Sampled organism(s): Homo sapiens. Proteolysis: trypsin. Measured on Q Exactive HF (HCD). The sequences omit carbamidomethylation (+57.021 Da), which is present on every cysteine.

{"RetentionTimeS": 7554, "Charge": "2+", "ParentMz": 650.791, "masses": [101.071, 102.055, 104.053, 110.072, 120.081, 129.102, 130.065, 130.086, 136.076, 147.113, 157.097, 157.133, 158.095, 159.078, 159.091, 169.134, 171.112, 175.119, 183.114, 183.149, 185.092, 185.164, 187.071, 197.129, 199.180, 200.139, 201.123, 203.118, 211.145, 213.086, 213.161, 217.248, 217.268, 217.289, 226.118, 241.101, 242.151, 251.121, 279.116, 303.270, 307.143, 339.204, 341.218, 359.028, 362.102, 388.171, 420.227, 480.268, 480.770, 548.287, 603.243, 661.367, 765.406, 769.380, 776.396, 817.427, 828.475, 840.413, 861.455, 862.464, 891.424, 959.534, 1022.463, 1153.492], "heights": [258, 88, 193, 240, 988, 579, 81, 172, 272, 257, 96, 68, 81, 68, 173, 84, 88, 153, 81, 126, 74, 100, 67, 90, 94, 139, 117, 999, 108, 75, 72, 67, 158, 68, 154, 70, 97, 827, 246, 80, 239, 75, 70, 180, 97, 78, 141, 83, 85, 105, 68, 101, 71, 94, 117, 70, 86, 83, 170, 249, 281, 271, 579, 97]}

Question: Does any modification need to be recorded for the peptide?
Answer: No, nothing to report.

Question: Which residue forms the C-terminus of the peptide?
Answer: Lysine, K.

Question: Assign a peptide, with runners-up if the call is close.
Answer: FMMDDIQLCK (firm)

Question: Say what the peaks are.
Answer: 101.071 = Q immonium; 104.053 = M immonium; 120.081 = F immonium; 129.102 = y1-H2O; 130.086 = y1-NH3; 147.113 = y1; 251.121 = a2; 279.116 = b2; 307.143 = y2; 362.102 = internal-MDD; 420.227 = y3; 548.287 = y4; 661.367 = y5; 776.396 = y6; 891.424 = y7; 1022.463 = y8

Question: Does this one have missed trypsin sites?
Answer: There are none.

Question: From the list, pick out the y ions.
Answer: y1, y2, y3, y4, y5, y6, y7 and y8.

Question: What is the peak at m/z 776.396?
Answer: m/z: 776.396 | Ion: y6 | Description: the last 6 residues (DIQLCK), charge 1+